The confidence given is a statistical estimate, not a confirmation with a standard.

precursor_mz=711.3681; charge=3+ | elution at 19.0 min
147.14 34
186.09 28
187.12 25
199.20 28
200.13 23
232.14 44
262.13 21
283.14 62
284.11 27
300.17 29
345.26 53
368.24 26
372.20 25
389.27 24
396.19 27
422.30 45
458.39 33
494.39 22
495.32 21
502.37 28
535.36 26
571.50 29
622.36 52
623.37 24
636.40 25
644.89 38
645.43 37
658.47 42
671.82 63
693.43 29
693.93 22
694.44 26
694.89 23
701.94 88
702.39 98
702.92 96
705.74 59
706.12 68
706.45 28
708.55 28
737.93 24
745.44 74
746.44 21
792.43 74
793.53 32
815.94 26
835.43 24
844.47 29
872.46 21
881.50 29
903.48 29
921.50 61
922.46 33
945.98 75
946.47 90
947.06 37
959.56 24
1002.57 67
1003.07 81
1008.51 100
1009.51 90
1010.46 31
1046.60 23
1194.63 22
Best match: KIESEREDVSDVSGVLNQK (confidence 99%)
Formula: C88H150N26O35 | Calculated monoisotopic mass: 2131.0757 Da | Mass error: +3.2 ppm | Explained intensity: 28% | Neutral mass: 2131.082 Da | Order not shown by the fragments: E5-D8, G14-V15, N17-Q18
Peak labels:
147.14	y1
186.09	b3 2+
372.20	b6 2+ or y3-NH3
389.27	y3
458.39	b4
494.39	b8 2+
502.37	y4
644.89	b11 2+
658.47	y6
705.74	prec-H2O 3+
737.93	b13 2+
745.44	y7
746.44	y7 M+1
815.94	b15 2+
844.47	y8
872.46	b7 or b16 2+
881.50	y16 2+
945.98	y17 2+
959.56	y9
1002.57	y18 2+
1046.60	y10

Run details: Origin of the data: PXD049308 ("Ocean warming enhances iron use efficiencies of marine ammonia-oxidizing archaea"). Source organism: Nitrosopumilus maritimus SCM1. The protease used was trypsin. The instrument was Orbitrap Fusion. MS2 resolution: low (0.5 m/z tolerance).